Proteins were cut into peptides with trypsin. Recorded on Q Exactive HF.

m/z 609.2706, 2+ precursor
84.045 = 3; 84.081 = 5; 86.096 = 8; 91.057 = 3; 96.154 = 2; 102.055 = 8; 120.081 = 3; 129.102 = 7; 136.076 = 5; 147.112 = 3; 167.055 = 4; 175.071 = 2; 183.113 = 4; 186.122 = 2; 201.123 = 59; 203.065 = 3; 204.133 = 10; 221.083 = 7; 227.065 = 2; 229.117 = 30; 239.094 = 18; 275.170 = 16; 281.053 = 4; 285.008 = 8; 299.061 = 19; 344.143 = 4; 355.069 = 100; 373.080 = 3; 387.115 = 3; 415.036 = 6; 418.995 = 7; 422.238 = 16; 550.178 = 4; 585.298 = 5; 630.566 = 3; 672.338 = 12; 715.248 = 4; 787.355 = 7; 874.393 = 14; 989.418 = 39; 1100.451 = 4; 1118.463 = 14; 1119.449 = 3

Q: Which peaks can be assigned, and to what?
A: 147.112 (y1); 204.133 (y2); 275.170 (y3); 422.238 (y4); 585.298 (y5); 672.338 (y6); 787.355 (y7); 874.393 (y8); 989.418 (y9); 1118.463 (y10); 229.117 (b2); 344.143 (b3); 129.102 (y1-H2O); 186.122 (y2-H2O); 1100.451 (y10-H2O); 201.123 (a2); 175.071 (int DS-CO); 203.065 (int DS); 84.045 (immonium E-H2O); 84.081 (immonium K-NH3); 102.055 (immonium E); 120.081 (immonium F); 136.076 (immonium Y)

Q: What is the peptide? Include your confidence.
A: VEDSDSYFAGK
Confidence in the match: 99%

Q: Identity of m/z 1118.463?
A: The ion at m/z 1118.463 is y10, corresponding to the last 10 residues (EDSDSYFAGK), charge 1+.